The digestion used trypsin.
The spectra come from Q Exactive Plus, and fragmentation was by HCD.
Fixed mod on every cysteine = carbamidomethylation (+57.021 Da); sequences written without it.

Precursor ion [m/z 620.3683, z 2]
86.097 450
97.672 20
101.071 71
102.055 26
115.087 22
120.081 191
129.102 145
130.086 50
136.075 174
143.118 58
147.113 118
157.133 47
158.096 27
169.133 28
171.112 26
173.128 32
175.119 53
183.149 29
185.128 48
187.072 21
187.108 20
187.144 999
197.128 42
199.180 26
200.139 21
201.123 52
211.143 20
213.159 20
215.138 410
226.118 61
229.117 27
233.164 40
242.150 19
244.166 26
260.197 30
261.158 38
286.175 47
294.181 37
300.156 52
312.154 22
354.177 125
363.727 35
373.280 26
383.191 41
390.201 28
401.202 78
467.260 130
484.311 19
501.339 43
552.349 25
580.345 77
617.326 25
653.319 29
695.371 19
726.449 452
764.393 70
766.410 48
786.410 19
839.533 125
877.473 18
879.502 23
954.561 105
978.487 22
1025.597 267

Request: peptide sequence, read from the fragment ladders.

Precursor neutral mass is 1238.722 Da (m/z 620.3683, charge state 2+).

Here is the y series, read from the C-terminus and starting from water plus a proton (19.018):
y1 147.113: +128.095 = K
y2 260.197: +113.084 = L/I
y3 373.280: +113.083 = L/I
y4 501.339: +128.059 = Q
y6 726.449: +225.110 = a mass that would fit P + Q
y7 839.533: +113.084 = L/I
y8 954.561: +115.028 = D
y9 1025.597: +71.036 = A
From: last y ion; to: whole peptide (MH+); difference: 214.13 = a mass that would fit L/I + T

The b ions, taken from the N-terminus, build up from a proton (1.007):
b2 215.138: +214.131 = a mass that would fit L/I + T
b3 286.175: +71.037 = A
b4 401.202: +115.027 = D

Combined: <214.131>ADL<225.110>QLLK. These steps give only the mass of each gap. Mass does not tell L from I, so L stands for either.

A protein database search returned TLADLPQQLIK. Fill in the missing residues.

TL accounts for the 214.131 gap (calc. 214.132).
PQ accounts for the 225.110 gap (calc. 225.111).
Its calculated mass is 1238.723 Da, and the precursor gives 1238.722.

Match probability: 99%
Fragment assignments: a2 = 187.14, y6 = 726.45, immonium L/I = 86.10, b2 = 215.14, y9 = 1025.60, y1-H2O = 129.10, int(LPQQ) = 467.26, y7 = 839.53, int(PQQ) = 354.18, y1 = 147.11, y8 = 954.56, b4 = 401.20, int(PQQLI) = 580.35, immonium Q = 101.07, int(PQ) = 226.12, int(LAD) = 300.16, int(DL-CO) = 201.12, y1-NH3 = 130.09, int(LA) = 185.13, b3 = 286.18, int(LA-CO) = 157.13, y4 = 501.34, b2-H2O = 197.13, b4-H2O = 383.19, y6++ = 363.73, y2 = 260.20, int(LP-CO) = 183.15, int(DL) = 229.12, y3 = 373.28, int(AD) = 187.07, int(LP) = 211.14, y4-NH3 = 484.31, int(QL) = 242.15